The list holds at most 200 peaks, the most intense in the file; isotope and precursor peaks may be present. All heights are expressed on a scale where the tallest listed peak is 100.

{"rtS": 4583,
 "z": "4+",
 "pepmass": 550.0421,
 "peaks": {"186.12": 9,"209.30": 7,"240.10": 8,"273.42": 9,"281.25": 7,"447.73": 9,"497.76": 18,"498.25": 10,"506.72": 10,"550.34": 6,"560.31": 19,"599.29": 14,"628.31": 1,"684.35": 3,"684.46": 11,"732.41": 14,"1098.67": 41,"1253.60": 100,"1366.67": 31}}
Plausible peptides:
* IIREHEDTMAGIVATGVTQR, 90%
Modifications: none; Calculated mass: 2196.1321 Da; Precursor mass error: +3.3 ppm; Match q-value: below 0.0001; Neutral mass: 2196.139 Da
Annotation: 1253.60 [b11]; 1366.67 [b12]; 560.31 [y5]; 497.76 [b8++]; 732.41 [y7]

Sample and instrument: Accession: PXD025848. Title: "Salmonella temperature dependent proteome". The biological material was derived from Salmonella enterica subsp. enterica serovar Typhimurium str. 14028S. The proteins underwent trypsin digestion. The instrument was Q Exactive.